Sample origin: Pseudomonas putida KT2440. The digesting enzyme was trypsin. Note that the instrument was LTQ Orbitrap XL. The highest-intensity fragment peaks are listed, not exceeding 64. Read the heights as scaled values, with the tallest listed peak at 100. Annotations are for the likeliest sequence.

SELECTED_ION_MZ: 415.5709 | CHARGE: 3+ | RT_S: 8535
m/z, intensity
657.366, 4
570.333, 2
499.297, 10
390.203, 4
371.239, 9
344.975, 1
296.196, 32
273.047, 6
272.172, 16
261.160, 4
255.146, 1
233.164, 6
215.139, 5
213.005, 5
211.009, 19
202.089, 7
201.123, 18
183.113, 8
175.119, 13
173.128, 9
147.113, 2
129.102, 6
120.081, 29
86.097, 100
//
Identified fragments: 175.12 y1 +R, 272.17 y2 +P, 371.24 y3 +V, 499.30 y4 +Q, 570.33 y5 +A, 657.37 y6 +S, 261.16 b2 +LF, 390.20 b3 +E, 255.15 y2-NH3, 233.16 a2, 86.10 immonium L/I, 120.08 immonium F
Ranking:
1) LFEVVSAQVPR [99%]
Mods: none; Molecular formula: C57H93N15O16; Precursor error: -1.3 ppm; Share of listed intensity explained: 62%; Bond coverage: 8 of 10; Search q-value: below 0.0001; From protein: hydroxymethylglutaryl-CoA lyase (mvaB, Q88H25); Species: Pseudomonas putida; Measured neutral mass: 1243.691 Da